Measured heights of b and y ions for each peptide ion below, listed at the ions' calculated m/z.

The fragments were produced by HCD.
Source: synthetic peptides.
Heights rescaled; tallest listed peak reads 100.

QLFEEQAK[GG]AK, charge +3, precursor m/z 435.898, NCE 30
147.113 19 y(1)
218.150 49 y(2)
230.648 2 y(3)++
242.150 21 b(2)
266.166 3 y(4)++
330.195 1 y(5)++
389.218 18 b(3)
460.288 78 y(3)
518.261 19 b(4)
531.325 100 y(4)
532.772 3 y(8)++
589.314 1 y(9)++
647.304 15 b(5)
659.383 15 y(5)
775.362 2 b(6)
788.426 15 y(6)
846.399 2 b(7)
917.469 5 y(7)

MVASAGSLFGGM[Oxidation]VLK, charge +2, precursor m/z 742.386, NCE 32
147.113 14 y(1)
231.116 100 b(2)
260.197 13 y(2)
302.153 39 b(3)
359.265 7 y(3)
389.185 12 b(4)
460.222 5 b(5)
506.301 4 y(4)
563.322 8 y(5)
591.813 1 y(12)++
604.276 3 b(7)
620.344 41 y(6)
717.360 3 b(8)
767.412 57 y(7)
880.496 23 y(8)
967.528 20 y(9)
1024.550 72 y(10)
1095.587 26 y(11)
1182.619 35 y(12)
1253.656 44 y(13)

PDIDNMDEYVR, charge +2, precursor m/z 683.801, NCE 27
175.119 15 y(1)
213.087 100 b(2)
274.187 9 y(2)
326.171 26 b(3)
437.251 14 y(3)
441.198 40 b(4)
555.241 8 b(5)
566.293 26 y(4)
577.761 3 y(9)++
681.320 54 y(5)
686.281 7 b(6)
801.308 9 b(7)
812.361 34 y(6)
926.404 56 y(7)
930.351 3 b(8)
1041.431 82 y(8)
1093.414 3 b(9)
1154.515 56 y(9)
1192.483 2 b(10)
1269.542 41 y(10)

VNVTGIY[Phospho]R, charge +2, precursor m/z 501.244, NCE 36
175.119 23 y(1)
214.119 85 b(2)
313.187 6 b(3)
418.149 11 y(2)
531.233 8 y(3)
588.254 77 y(4)
689.302 100 y(5)
788.370 40 y(6)
902.413 13 y(7)

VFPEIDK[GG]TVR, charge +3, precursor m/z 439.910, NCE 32
175.119 17 y(1)
247.144 22 b(2)
274.187 13 y(2)
375.235 22 y(3)
423.246 6 y(6)++
536.293 86 y(8)++
609.828 4 y(9)++
617.373 36 y(4)
732.400 59 y(5)
845.484 100 y(6)
974.527 80 y(7)
1071.579 3 y(8)